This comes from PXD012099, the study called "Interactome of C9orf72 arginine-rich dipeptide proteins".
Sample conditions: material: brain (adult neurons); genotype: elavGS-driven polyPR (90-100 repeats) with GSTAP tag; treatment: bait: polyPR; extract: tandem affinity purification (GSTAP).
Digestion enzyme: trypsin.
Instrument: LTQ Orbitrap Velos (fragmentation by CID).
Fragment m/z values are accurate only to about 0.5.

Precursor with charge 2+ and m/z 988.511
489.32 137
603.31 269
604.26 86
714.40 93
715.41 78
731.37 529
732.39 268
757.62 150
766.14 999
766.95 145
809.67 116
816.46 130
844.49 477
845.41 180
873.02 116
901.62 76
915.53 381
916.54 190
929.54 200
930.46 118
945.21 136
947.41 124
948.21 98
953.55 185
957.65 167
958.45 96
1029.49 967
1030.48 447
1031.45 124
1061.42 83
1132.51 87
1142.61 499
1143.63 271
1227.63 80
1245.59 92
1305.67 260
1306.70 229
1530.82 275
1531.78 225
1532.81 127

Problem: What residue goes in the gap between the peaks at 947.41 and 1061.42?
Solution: The distance between the peaks is 114.01, which fits the residue mass of asparagine (N), 114.04.

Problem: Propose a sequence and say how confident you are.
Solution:
* LTSGSPQYLNALQNSQVR (firm)

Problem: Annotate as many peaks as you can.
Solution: [(489.32, "y4"), (603.31, "y5"), (731.37, "y6"), (844.49, "y7"), (915.53, "y8"), (1029.49, "y9"), (1142.61, "y10"), (1305.67, "y11"), (1530.82, "y13"), (766.14, "y13^2"), (809.67, "y14^2"), (947.41, "b9"), (1061.42, "b10"), (1132.51, "b11"), (1245.59, "b12"), (901.62, "b17^2"), (714.40, "y6-NH3"), (816.46, "b8-H2O"), (929.54, "b9-H2O"), (1227.63, "b12-H2O"), (604.26, "y5 isotope"), (732.39, "y6 isotope"), (845.41, "y7 isotope"), (916.54, "y8 isotope"), (1030.48, "y9 isotope"), (1143.63, "y10 isotope"), (1306.70, "y11 isotope"), (1531.78, "y13 isotope")]